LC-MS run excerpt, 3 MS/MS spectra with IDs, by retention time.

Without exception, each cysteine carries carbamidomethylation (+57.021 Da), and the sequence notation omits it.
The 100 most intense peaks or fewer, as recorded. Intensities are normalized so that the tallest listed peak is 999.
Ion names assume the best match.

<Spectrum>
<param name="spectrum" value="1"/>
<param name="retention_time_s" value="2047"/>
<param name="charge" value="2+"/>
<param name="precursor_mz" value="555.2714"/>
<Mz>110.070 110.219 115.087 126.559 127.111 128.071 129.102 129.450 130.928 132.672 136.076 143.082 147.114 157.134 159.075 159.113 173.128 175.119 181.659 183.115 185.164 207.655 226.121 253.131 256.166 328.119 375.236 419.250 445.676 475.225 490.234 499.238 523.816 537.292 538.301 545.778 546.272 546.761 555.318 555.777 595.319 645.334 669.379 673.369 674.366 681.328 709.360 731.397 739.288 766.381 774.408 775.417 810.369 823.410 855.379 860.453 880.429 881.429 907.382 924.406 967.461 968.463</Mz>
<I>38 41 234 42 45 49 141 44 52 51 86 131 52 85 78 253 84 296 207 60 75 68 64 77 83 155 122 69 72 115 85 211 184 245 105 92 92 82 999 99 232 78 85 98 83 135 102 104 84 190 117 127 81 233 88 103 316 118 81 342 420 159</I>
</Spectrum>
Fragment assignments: a2 = 115.087, imm Y = 136.076, b2 = 143.082, y1 = 175.119, y3 = 375.236, y10-H2O^2 = 475.225, prec-NH3^2 = 546.761, y5 = 595.319, y6 = 709.360, y7 = 766.381, y8 = 823.410, y9 = 880.429, y9 M+1 = 881.429, y10 = 967.461, y10 M+1 = 968.463
Proposed peptide: AASGGGNGYSLR
Match confidence: near certain, 99%
Calculated mass: 1108.5261 Da | From protein: Mce-family protein Mce1A (mce1A, Q79FZ9)

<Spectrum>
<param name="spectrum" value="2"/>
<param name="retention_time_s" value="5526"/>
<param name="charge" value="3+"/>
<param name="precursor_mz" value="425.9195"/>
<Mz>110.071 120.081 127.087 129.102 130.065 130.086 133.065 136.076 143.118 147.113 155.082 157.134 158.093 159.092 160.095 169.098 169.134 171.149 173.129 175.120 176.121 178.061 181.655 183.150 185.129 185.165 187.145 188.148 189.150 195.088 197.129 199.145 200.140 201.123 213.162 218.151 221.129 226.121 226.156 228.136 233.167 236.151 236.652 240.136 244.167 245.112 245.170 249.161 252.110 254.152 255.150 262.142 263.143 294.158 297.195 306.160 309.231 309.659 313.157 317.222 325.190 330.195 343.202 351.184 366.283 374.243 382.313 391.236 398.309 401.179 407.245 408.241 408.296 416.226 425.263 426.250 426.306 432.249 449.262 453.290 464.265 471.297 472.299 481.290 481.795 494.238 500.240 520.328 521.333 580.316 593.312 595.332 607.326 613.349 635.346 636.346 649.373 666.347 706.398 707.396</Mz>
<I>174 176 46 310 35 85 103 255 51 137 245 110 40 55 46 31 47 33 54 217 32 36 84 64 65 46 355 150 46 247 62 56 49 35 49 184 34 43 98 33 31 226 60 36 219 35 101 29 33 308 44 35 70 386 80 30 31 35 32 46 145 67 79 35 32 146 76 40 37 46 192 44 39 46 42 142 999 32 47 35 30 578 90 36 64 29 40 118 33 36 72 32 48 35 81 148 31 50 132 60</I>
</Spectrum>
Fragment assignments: imm H = 110.071, y1-H2O = 129.102, y1-NH3 = 130.086, y1 = 147.113, b2 = 195.088, y2-H2O = 200.140, y2-NH3 = 201.123, y2 = 218.151, int GVA = 228.136, y5^2 = 236.151, y5^2 M+1 = 236.652, int GVP = 254.152, b3 = 294.158, y3 = 317.222, b6^2 = 325.190, y4 = 374.243, b4 = 407.245, y5 = 471.297, y5 M+1 = 472.299, b5 = 520.328, b5 M+1 = 521.333, b6 = 649.373, b7 = 706.398, b7 M+1 = 707.396
Proposed peptide: GHVLLEGVPGVAK
Match confidence: near certain, 99%
Calculated mass: 1274.7347 Da

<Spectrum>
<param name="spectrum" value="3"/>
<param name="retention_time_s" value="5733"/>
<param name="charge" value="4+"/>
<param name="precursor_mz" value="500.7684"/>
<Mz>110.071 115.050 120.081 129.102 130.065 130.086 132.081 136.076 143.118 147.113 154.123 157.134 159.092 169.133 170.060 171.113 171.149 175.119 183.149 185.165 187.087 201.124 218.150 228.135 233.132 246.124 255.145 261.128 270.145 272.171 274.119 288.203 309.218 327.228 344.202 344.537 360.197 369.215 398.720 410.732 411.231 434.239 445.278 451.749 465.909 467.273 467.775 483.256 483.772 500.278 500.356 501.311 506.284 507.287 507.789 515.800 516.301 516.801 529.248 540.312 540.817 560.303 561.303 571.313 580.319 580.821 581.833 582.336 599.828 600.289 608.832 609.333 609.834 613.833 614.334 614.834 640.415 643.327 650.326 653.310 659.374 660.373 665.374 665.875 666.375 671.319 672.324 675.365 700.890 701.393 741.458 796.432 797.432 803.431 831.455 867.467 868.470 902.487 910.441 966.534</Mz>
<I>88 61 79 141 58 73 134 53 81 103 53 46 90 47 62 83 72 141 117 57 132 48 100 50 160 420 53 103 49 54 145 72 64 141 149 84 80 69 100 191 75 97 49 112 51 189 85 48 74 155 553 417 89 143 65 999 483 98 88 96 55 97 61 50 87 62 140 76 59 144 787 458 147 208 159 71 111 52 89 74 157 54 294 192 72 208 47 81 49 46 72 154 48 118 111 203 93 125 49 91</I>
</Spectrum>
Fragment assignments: imm H = 110.071, a2 = 171.113, y1 = 175.119, int IS = 201.124, y2-NH3 = 255.145, b3 = 270.145, y2 = 272.171, y9^3 = 344.202, y9^3 M+1 = 344.537, b4 = 369.215, y7^2 = 410.732, y7^2 M+1 = 411.231, y8^2 = 467.273, y8^2 M+1 = 467.775, y4 = 506.284, y9-NH3^2 = 507.287, y9-NH3^2 M+1 = 507.789, y9^2 = 515.800, y9^2 M+1 = 516.301, y9^2 M+2 = 516.801, b5 = 529.248, y10-H2O^2 = 571.313, y10^2 = 580.319, y10^2 M+1 = 580.821, y11-H2O^2 = 599.828, b6 = 600.289, y11^2 = 608.832, y11^2 M+1 = 609.333, y11^2 M+2 = 609.834, a7 = 643.327, b7-H2O = 653.310, y12^2 = 665.374, y12^2 M+1 = 665.875, y12^2 M+2 = 666.375, b7 = 671.319, b7 M+1 = 672.324, y13^2 = 700.890, y13^2 M+1 = 701.393, y7-NH3 = 803.431
Proposed peptide: TPAVCAALGEPISARPHPR
Match confidence: near certain, 99%
Calculated mass: 1999.0422 Da | From protein: Carotenoid cleavage oxygenase (Rv0654, P9WPR5)
Probably mixed in: SWM[Oxidation]LVAHVDQVAK (3+, m/z 500.59): y1 = 147.113, y2 = 218.150, b2 = 274.119, y4 = 445.278, y5 = 560.303, y6 = 659.374, y7 = 796.432, y8 = 867.467, y9 = 966.534

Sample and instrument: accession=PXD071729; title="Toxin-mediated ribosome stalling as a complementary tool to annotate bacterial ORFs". The sample was obtained from Mycobacterium tuberculosis H37Rv. Protein digestion was performed with trypsin. Spectrometer: Orbitrap Eclipse.